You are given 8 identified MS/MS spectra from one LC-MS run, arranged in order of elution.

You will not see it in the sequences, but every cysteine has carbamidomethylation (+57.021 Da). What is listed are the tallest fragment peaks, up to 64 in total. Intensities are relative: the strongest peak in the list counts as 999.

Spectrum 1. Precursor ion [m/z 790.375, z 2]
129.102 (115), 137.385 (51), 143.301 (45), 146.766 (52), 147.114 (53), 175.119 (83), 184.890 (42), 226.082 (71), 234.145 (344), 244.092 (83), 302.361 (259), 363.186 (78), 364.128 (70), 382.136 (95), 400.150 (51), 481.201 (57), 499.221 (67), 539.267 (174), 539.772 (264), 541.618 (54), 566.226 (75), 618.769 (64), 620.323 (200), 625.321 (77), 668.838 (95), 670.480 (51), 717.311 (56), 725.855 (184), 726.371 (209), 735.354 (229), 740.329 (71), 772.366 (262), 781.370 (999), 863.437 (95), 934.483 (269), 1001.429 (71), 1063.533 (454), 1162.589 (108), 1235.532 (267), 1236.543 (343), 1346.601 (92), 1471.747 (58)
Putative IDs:
1) ENSSVEAKDSGLESK (0.99)
Species: Homo sapiens
Residues whose order the peaks leave open: S10-L12
Assigned peaks: 129.102 y1-H2O+ | 147.114 y1+ | 226.082 b2-H2O+ | 234.145 y2+ | 244.092 b2+ | 363.186 y3+ | 400.150 b4-H2O+ | 499.221 b5-H2O+ | 620.323 y6+ | 625.321 y12++ | 668.838 y13++ | 717.311 b7+ | 725.855 y14++ | 735.354 y7+ | 781.370 precursor-H2O++ | 863.437 y8+ | 934.483 y9+ | 1063.533 y10+ | 1162.589 y11+ | 1346.601 b13+

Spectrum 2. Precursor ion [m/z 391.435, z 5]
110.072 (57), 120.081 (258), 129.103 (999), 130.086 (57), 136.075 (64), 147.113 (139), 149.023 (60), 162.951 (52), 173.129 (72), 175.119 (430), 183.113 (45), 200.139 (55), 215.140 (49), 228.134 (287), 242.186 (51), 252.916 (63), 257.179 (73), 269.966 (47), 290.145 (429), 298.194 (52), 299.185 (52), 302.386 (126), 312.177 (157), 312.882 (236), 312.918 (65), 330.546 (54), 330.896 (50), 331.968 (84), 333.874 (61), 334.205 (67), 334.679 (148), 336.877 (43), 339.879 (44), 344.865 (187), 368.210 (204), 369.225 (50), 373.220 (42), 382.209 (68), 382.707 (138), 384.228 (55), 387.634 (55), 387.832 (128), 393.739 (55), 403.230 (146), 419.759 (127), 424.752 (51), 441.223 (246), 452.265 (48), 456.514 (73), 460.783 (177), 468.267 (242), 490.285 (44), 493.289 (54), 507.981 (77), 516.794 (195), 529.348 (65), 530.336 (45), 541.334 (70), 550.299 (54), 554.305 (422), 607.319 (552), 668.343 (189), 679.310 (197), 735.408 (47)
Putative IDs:
1) LKNLHKVSPSLKGFLDR with an M+1 precursor (0.90)
Species: Homo sapiens
Residues whose order the peaks leave open: L1-K2, N3-S8
Assigned peaks: 110.072 imm H | 120.081 imm F | 175.119 y1+ | 242.186 b2+ | 290.145 y2+ | 339.879 b9+++ | 344.865 y9+++ | 368.210 y6++ | 387.634 precursor-H2O^5 | 387.832 precursor-NH3^5 | 403.230 y3+ | 424.752 y7++ | 460.783 b8++ | 468.267 y8++ | 493.289 KNLH internal | 516.794 y9++ | 550.299 y4+ | 607.319 y5+ | 735.408 y6+

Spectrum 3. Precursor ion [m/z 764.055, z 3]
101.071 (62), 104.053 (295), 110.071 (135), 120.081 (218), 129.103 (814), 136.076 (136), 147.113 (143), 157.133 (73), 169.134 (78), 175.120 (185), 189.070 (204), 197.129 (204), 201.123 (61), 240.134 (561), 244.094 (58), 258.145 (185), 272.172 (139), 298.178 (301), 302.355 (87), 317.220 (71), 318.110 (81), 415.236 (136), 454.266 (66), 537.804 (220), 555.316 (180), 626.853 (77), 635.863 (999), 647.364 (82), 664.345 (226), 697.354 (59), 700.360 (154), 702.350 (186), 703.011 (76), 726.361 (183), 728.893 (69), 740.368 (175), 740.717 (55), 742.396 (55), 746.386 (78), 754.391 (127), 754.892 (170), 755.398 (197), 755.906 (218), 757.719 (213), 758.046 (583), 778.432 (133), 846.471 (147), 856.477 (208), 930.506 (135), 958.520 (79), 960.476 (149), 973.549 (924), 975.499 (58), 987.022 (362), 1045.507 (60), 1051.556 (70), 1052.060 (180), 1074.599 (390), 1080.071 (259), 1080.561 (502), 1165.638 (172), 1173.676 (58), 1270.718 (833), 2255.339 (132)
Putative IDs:
1) MGEGGFGVVYKGYVNNTTVAVK (0.99)
Species: Homo sapiens
Residues whose order the peaks leave open: G5-F6, G7-V8, G12-V14, N15-V19, A20-V21
Assigned peaks: 104.053 imm M | 120.081 imm F | 129.103 y1-H2O+ | 136.076 imm Y | 147.113 y1+ | 189.070 b2+ | 244.094 GEG internal | 317.220 y3+ | 318.110 b3+ | 647.364 y12++ | 728.893 y13++ | 758.046 precursor-H2O+++ | 778.432 y14++ | 846.471 y8+ | 856.477 y16++ | 958.520 y18++ | 987.022 y19++ | 1051.556 y20++ | 1080.071 y21++ | 1165.638 y11+

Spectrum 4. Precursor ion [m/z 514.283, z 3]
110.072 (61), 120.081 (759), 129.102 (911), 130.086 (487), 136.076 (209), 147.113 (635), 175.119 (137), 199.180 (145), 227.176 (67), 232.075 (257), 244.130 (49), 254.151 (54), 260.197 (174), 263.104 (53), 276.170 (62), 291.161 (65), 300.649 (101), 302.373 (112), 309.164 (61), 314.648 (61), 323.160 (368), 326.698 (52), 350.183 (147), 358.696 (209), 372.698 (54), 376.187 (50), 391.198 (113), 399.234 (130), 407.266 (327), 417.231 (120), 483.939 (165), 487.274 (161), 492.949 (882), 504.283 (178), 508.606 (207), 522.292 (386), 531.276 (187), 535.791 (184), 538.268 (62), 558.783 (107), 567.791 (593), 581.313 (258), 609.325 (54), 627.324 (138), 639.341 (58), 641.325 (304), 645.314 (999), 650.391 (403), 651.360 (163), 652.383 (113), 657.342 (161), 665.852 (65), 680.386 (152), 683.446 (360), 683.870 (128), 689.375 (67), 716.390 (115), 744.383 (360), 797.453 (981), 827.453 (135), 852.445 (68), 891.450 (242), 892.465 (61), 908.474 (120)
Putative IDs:
1) M[Oxidation]RINNVFKDFLK (0.99)
Species: Homo sapiens
Residues whose order the peaks leave open: M1-I3
Assigned peaks: 120.081 imm F | 129.102 y1-H2O+ | 130.086 y1-NH3+ | 147.113 y1+ | 244.130 KD internal | 260.197 y2+ | 263.104 DF internal | 276.170 FK internal | 314.648 b5-NH3++ | 323.160 b5++ | 372.698 b6++ | 376.187 DFL internal | 391.198 FKD internal | 399.234 y6++ | 407.266 y3+ | 417.231 b3+ | 492.949 precursor-CH4SO+++ | 504.283 y4-H2O+ | 508.606 precursor-NH3+++ | 522.292 y4+ | 531.276 b4+ | 538.268 FKDF internal | 558.783 b9-H2O++ | 567.791 b9++ | 581.313 b5-CH4SO+ | 641.325 b10++ | 645.314 b5+ | 650.391 y5+ | 680.386 b6-CH4SO+ | 716.390 a6+ | 744.383 b6+ | 797.453 y6+ | 827.453 b7-CH4SO+ | 891.450 b7+

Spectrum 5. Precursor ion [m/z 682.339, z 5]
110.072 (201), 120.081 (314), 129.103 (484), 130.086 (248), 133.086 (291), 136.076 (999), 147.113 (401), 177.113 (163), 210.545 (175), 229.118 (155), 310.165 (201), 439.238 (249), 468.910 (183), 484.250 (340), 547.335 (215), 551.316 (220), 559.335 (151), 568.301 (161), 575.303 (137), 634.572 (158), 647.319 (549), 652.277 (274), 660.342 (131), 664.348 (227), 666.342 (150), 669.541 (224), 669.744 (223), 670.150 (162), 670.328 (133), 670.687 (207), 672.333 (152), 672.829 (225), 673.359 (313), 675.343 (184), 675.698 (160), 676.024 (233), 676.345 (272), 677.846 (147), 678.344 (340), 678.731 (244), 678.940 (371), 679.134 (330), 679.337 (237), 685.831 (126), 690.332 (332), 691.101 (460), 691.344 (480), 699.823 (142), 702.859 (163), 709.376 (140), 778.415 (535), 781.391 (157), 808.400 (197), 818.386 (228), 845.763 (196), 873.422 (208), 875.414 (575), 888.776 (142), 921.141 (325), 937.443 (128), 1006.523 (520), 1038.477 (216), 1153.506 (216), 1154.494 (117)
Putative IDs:
1) ERPTYPELM[Oxidation]QHPFFTLHESKGTDVASFVK (0.90)
Species: Homo sapiens
Residues whose order the peaks leave open: E1-T4, L8-H11, P12-L16, H17-V24, A25-V28
Assigned peaks: 110.072 imm H | 120.081 imm F | 129.103 y1-H2O+ | 130.086 y1-NH3+ | 136.076 imm Y | 147.113 y1+ | 468.910 y13+++ | 484.250 b4+ | 551.316 y5+ | 647.319 b5+ | 669.541 precursor-CH4SO^5 | 669.744 precursor-CH4SO^5 isotope | 670.687 y18+++ | 678.731 precursor-H2O^5 | 678.940 precursor-NH3^5 | 679.134 precursor-NH3^5 isotope | 679.337 precursor-NH3^5 2nd isotope | 699.823 b11++ | 702.859 y13++ | 845.763 y22+++ | 873.422 b7+ | 888.776 y23+++ | 921.141 y24+++ | 937.443 b15-NH3++

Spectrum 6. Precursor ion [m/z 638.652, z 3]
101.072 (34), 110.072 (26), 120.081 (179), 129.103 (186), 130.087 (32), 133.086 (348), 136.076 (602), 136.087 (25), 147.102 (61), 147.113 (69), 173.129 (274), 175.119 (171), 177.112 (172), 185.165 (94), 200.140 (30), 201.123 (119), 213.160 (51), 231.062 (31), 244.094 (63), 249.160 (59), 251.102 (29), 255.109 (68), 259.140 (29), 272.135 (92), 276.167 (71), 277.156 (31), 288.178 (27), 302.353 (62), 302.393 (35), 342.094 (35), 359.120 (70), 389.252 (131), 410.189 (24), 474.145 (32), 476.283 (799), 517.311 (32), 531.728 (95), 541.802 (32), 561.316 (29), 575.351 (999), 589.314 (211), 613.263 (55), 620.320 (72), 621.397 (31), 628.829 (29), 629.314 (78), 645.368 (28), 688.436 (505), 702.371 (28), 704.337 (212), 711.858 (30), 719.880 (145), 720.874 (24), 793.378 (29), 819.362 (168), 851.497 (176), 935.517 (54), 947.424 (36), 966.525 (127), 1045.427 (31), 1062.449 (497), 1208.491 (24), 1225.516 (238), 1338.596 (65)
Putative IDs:
1) DRFGIDDQDYLVSLTR with an M+1 precursor (0.90)
Species: Homo sapiens
Residues whose order the peaks leave open: D1-R2, F3-I5
Assigned peaks: 101.072 imm Q | 120.081 imm F | 136.076 imm Y | 173.129 SL-CO internal | 175.119 y1+ | 185.165 LV-CO internal | 201.123 SL internal | 213.160 LV internal | 231.062 DD internal | 244.094 DQ internal | 249.160 YL-CO internal | 255.109 b2-NH3+ | 259.140 y2-NH3+ | 272.135 b2+ | 276.167 y2+ | 277.156 YL internal | 288.178 y5++ | 359.120 DDQ internal | 389.252 y3+ | 410.189 b7++ | 474.145 DDQD internal | 476.283 y4+ | 531.728 b9++ | 561.316 a5+ | 575.351 y5+ | 589.314 b5+ | 613.263 b10++ | 688.436 y6+ | 704.337 b6+ | 819.362 b7+ | 851.497 y7+ | 947.424 b8+ | 966.525 y8+ | 1045.427 b9-NH3+ | 1062.449 b9+ | 1208.491 b10-NH3+ | 1225.516 b10+ | 1338.596 b11+

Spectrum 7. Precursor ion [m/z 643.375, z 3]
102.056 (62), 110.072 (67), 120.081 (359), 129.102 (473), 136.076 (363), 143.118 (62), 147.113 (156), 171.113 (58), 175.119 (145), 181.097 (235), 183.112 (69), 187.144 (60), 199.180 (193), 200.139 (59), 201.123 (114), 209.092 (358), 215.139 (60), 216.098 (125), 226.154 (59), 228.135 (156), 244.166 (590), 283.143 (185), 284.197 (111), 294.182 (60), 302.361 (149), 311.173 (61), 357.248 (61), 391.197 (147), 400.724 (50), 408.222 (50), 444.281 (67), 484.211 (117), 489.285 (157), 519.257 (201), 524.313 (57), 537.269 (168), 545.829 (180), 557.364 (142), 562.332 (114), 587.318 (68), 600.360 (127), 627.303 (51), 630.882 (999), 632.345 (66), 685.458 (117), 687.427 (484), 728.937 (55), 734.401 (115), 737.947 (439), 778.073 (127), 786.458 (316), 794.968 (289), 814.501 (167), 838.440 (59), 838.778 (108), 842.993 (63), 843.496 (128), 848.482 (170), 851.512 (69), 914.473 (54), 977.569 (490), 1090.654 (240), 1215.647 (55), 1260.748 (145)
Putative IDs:
1) EPLNTIGLIYEKISLPK (0.99)
Species: Homo sapiens
Residues whose order the peaks leave open: G7-L8
Assigned peaks: 102.056 a1+ | 129.102 y1-H2O+ | 136.076 imm Y | 143.118 IG-CO internal | 147.113 y1+ | 171.113 IG internal | 183.112 IS-H2O internal | 187.144 TI-CO internal | 200.139 LN-CO internal | 201.123 IS internal | 209.092 b2-H2O+ | 215.139 TI internal | 216.098 NT internal | 226.154 y2-H2O+ | 228.135 LN internal | 244.166 y2+ | 284.197 IGL internal | 357.248 y3+ | 444.281 y4+ | 489.285 y8++ | 537.269 b5-H2O+ | 545.829 y9++ | 557.364 y5+ | 600.360 y16+++ | 630.882 y11++ | 685.458 y6+ | 687.427 y12++ | 728.937 y13-H2O++ | 734.401 b13-NH3++ | 737.947 y13++ | 786.458 y14-NH3++ | 794.968 y14++ | 814.501 y7+ | 842.993 b15++ | 851.512 y15++ | 977.569 y8+ | 1090.654 y9+ | 1260.748 y11+

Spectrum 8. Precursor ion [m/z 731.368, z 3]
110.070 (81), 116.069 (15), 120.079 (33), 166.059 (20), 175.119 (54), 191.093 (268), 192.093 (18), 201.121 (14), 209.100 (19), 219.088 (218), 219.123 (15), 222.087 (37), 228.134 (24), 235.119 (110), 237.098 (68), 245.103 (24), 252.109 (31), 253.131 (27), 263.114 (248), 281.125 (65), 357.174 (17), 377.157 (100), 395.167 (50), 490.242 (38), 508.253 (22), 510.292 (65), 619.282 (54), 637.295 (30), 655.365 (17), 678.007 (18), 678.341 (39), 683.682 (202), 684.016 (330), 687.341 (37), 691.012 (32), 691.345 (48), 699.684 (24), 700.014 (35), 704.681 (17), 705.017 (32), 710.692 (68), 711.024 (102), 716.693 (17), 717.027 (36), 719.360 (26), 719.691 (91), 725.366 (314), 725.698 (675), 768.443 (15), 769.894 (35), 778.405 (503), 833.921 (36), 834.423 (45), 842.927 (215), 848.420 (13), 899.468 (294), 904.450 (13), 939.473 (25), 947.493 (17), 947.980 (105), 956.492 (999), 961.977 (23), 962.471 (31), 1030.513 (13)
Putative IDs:
1) [Acetyl]-THNLEPYFESFINNLRR (0.90)
Species: Homo sapiens
Residues whose order the peaks leave open: P6-E9, S10-R16
Assigned peaks: 110.070 imm H | 116.069 a1+ | 120.079 imm F | 175.119 y1+ | 228.134 NL internal | 252.109 HN internal | 253.131 a2+ | 263.114 b2-H2O+ | 281.125 b2+ | 377.157 b3-H2O+ | 395.167 b3+ | 490.242 b4-H2O+ | 508.253 b4+ | 510.292 y8++ | 619.282 b5-H2O+ | 637.295 b5+ | 655.365 y5-NH3+ | 683.682 y16+++ | 684.016 y16+++ isotope | 725.366 precursor-H2O+++ | 725.698 precursor-NH3+++ | 768.443 y6-NH3+ | 769.894 y12-NH3++ | 778.405 y12++ | 833.921 y13-H2O++ | 834.423 y13-H2O++ isotope | 842.927 y13++ | 899.468 y14++ | 947.493 y15-H2O++ | 947.980 y15-NH3++ | 956.492 y15++

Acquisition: Origin (species): Homo sapiens. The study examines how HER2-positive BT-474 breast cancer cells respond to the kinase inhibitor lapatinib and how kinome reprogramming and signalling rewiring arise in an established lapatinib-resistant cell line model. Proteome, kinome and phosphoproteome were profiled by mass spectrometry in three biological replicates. Recorded for this sample: material: cultured breast cancer cells; fraction: 01. Protein digestion was performed with trypsin. The experiment used HCD for fragmentation.